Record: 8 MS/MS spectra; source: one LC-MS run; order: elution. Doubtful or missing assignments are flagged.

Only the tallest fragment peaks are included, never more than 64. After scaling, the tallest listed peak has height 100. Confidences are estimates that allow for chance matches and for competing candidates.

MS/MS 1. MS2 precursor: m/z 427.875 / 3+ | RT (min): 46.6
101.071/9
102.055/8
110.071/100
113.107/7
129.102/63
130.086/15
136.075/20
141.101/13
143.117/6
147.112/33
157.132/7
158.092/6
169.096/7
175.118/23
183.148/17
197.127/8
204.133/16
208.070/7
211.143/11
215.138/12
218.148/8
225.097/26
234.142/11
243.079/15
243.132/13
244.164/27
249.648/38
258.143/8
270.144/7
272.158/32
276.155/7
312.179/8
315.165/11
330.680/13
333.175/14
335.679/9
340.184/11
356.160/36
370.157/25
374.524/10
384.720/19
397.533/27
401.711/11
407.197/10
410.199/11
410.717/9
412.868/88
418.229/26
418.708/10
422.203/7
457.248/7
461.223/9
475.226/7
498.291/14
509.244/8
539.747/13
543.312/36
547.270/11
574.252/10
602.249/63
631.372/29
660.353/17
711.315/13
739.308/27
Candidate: DRDSQHPIE[Carbamidomethyl]K
Confidence in the match: 40%
Next best: something else (60%)
Annotation: 147.112 y1, 333.175 y2, 543.312 y4, 272.158 y4(2+), 602.249 b5, 739.308 b6, 370.157 b6(2+), 475.226 b8(2+), 129.102 y1-H2O, 130.086 y1-NH3, 315.165 y2-H2O, 574.252 a5, 711.315 a6, 422.203 precursor-NH3(3+), 101.071 Q immonium, 110.071 H immonium

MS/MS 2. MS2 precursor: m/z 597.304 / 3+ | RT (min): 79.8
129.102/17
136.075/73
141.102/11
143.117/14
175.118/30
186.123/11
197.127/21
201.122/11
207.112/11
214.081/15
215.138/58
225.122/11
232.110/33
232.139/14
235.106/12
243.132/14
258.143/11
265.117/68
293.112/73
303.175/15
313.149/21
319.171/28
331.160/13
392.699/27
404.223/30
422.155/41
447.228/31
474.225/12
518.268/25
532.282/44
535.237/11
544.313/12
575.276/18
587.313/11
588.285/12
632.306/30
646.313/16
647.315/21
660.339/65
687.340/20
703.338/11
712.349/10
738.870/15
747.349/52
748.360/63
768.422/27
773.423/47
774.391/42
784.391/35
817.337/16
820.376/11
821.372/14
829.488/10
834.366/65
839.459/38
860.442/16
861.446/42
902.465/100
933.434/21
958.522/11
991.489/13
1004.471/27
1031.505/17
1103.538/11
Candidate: ELASTK[Carbamidomethyl]VAVSDNAQGSR
Confidence in the match: 70%
Next best: something else (30%)
Annotation: 175.118 y1, 319.171 y3, 447.228 y4, 518.268 y5, 632.306 y6, 834.366 y8, 933.434 y9, 1004.471 y10, 1103.538 y11, 738.870 y14(2+), 774.391 y15(2+), 243.132 b2, 817.337 y8-NH3, 225.122 b2-H2O, 768.422 b7-H2O, 839.459 b8-H2O, 215.138 a2, 258.143 int(AVS)

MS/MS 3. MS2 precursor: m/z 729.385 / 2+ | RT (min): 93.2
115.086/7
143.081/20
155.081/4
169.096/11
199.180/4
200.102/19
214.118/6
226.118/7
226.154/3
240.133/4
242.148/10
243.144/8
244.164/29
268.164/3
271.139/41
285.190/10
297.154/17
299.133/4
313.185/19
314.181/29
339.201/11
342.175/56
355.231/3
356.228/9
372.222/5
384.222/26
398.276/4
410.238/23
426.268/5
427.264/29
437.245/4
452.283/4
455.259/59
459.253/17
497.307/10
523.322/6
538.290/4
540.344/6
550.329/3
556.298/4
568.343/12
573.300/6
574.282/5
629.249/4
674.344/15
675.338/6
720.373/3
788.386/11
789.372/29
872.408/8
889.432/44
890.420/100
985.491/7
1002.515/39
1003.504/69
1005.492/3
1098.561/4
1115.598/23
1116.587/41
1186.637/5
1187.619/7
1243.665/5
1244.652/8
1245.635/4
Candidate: AAAGALITN[Deamidated]TNSQPK
Confidence in the match: 85%
Next best: AAAGALITNTN[Deamidated]SQPK (10%)
The doubt is over which residue is modified.
Elemental formula: C61H104N18O23
Order taken from the database: P14-K15
Annotation (first sequence): 244.164 y2, 372.222 y3, 459.253 y4, 573.300 y5, 674.344 y6, 789.372 y7, 890.420 y8, 1003.504 y9, 1116.587 y10, 1187.619 y11, 1244.652 y12, 143.081 b2, 214.118 b3, 271.139 b4, 342.175 b5, 455.259 b6, 568.343 b7, 226.154 y2-H2O, 872.408 y8-H2O, 985.491 y9-H2O, 437.245 b6-H2O, 550.329 b7-H2O, 115.086 a2, 243.144 a4, 314.181 a5, 427.264 a6, 540.344 a7, 720.373 precursor-H2O(2+), 200.102 int(AAG), 226.118 int(QP), 242.148 int(GAL), 313.185 int(AGAL), 355.231 int(GALI)

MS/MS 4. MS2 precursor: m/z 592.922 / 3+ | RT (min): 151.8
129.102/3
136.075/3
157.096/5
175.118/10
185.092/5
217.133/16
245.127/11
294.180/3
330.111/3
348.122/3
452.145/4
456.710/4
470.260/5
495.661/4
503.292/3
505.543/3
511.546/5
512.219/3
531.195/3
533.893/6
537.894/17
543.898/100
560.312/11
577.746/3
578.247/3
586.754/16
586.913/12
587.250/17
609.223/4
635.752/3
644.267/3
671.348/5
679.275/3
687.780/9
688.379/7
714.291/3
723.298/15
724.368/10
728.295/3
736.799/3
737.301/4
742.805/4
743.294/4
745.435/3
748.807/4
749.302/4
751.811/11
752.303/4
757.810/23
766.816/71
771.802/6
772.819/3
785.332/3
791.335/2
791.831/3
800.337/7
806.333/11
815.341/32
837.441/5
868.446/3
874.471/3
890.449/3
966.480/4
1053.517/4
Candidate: FPSASDMESVQGSIQR with a calcium ion in place of two protons (+37.947 Da) (unlocalised)
Confidence in the match: 90%
Annotation: 175.118 y1, 503.292 y4, 560.312 y5, 874.471 y8, 586.754 y10(2+), 644.267 y11(2+), 687.780 y12(2+), 723.298 y13(2+), 766.816 y14(2+), 511.546 y14(3+), 815.341 y15(2+), 543.898 y15(3+), 245.127 b2, 671.348 y6-NH3, 577.746 y10-H2O(2+), 635.752 y11-NH3(2+), 679.275 y12-NH3(2+), 714.291 y13-H2O(2+), 757.810 y14-H2O(2+), 806.333 y15-H2O(2+), 217.133 a2, 586.913 precursor-H2O(3+), 587.250 precursor-NH3(3+), 157.096 int(PS-CO), 185.092 int(PS), 578.247 y10-H2O(2+) isotope

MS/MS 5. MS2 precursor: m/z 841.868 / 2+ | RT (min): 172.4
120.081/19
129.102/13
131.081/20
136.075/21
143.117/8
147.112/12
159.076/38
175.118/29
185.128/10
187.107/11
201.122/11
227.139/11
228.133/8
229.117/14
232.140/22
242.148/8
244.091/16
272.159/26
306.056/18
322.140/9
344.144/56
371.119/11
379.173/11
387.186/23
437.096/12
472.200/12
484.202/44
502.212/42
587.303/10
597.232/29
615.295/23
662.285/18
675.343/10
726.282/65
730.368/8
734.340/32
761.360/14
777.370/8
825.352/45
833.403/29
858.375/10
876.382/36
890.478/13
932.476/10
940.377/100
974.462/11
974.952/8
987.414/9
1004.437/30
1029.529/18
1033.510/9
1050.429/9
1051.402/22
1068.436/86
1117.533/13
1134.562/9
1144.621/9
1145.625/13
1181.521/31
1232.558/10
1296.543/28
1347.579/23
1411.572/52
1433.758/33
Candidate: SAIDDLQDVEW[Dioxidation]M[Oxidation]GR
Confidence in the match: 90%
Elemental formula: C69H107N19O28S
Order taken from the database: S1-A2, E10-W11
Annotation: 175.118 y1, 232.140 y2, 379.173 y3, 726.282 y5, 825.352 y6, 940.377 y7, 1068.436 y8, 1181.521 y9, 1296.543 y10, 1411.572 y11, 159.076 b2, 272.159 b3, 387.186 b4, 502.212 b5, 615.295 b6, 858.375 b8, 662.285 y5-CH4SO, 876.382 y7-CH4SO, 1004.437 y8-CH4SO, 1050.429 y8-H2O, 1051.402 y8-NH3, 1347.579 y11-CH4SO, 484.202 b5-H2O, 131.081 a2, 587.303 a6, 185.128 int(AI), 201.122 int(ID-CO), 229.117 int(ID), 242.148 int(LQ), 244.091 int(QD), 344.144 int(IDD), 472.200 int(DDLQ)

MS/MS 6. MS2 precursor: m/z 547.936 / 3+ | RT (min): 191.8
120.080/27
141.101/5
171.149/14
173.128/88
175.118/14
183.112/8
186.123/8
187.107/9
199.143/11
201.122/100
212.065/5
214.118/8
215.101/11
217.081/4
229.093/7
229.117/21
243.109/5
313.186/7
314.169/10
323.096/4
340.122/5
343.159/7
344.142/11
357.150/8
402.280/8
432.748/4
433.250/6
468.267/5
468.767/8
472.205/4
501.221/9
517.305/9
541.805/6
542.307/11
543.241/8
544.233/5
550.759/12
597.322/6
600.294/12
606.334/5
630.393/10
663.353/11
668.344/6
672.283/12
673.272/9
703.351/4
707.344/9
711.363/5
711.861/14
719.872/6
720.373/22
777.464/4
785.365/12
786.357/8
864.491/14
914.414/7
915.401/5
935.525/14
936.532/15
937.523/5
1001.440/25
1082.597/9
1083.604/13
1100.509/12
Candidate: DLN[Deamidated]VVVSELEAC[Carbamidomethyl]HR
Confidence in the match: 95%
Elemental formula: C68H112N20O25S
Order taken from the database: D1-L2, C12-H13
Annotation: 175.118 y1, 472.205 y3, 543.241 y4, 672.283 y5, 785.365 y6, 914.414 y7, 1001.440 y8, 501.221 y8(2+), 1100.509 y9, 550.759 y9(2+), 600.294 y10(2+), 707.344 y12(2+), 229.117 b2, 344.142 b3, 711.363 b7-NH3, 201.122 a2, 314.169 int(N[Deamidated]VV)

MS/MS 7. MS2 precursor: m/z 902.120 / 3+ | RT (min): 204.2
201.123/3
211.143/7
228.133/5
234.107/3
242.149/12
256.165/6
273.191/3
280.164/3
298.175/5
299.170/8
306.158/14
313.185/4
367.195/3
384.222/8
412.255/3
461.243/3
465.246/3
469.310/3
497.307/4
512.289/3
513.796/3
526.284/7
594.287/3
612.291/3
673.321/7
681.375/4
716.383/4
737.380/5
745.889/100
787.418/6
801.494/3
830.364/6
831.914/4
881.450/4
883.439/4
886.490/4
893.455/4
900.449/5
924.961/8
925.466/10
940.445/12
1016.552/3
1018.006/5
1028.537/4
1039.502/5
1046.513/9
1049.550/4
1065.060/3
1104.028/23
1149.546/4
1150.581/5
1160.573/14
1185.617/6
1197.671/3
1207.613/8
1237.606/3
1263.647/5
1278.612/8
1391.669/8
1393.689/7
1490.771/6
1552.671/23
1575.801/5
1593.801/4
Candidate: AALQLN[Deamidated]GWSVGDPRPPLSPLPDDMR selected as M+1
Confidence in the match: 90%
Elemental formula: C119H187N33O37S
Order taken from the database: A1-L3, G11-D12, P13-D23, M24-R25
Annotation: 306.158 y2, 1490.771 y13, 745.889 y13(2+), 831.914 y15(2+), 881.450 y16(2+), 924.961 y17(2+), 1018.006 y18(2+), 1046.513 y19(2+), 1104.028 y20(2+), 1160.573 y21(2+), 256.165 b3, 384.222 b4, 497.307 b5, 737.380 y13-NH3(2+), 367.195 b4-NH3, 469.310 a5, 201.123 int(LS), 211.143 int(PL), 242.149 int(LQ), 280.164 int(PLS-H2O), 298.175 int(PLS), 313.185 int(ALQ), 925.466 y17(2+) isotope

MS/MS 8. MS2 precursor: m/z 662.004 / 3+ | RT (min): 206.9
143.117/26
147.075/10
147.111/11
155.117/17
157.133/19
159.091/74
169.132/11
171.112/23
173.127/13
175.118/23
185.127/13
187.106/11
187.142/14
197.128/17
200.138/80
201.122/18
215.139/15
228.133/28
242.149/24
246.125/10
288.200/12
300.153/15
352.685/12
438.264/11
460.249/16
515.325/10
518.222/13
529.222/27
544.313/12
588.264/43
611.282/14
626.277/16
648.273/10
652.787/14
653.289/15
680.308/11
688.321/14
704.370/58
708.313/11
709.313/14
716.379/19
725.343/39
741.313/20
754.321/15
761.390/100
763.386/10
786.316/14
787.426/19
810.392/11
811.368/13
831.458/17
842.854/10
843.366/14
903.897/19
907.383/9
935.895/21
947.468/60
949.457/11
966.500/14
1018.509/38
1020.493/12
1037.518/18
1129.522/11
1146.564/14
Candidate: GIGE[Carbamidomethyl]DPVLQAWGPFNQAK
Confidence in the match: 35%
Next best: GIGED[Carbamidomethyl]PVLQAWGPFNQAK (30%); [Carbamidomethyl]-GIGEDPVLQAWGPFNQAK (10%); something else (25%)
The doubt is over which residue is modified.
Annotation (first sequence): 147.111 y1, 460.249 y4, 704.370 y6, 352.685 y6(2+), 761.390 y7, 947.468 y8, 1018.509 y9, 1146.564 y10, 171.112 b2, 228.133 b3, 529.222 b5, 626.277 b6, 725.343 b7, 1037.518 b10, 201.122 y2-NH3, 949.457 b9-NH3, 1020.493 b10-NH3, 143.117 a2, 200.138 a3, 169.132 int(PV-CO), 197.128 int(PV), 242.149 int(LQ), 159.091 W immonium

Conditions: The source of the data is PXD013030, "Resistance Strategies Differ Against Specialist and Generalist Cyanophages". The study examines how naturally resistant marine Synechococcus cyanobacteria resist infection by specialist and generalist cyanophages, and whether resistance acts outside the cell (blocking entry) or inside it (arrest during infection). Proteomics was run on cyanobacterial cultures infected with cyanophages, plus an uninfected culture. The digest was prepared with trypsin. Note that the data were acquired on Q Exactive with HCD fragmentation.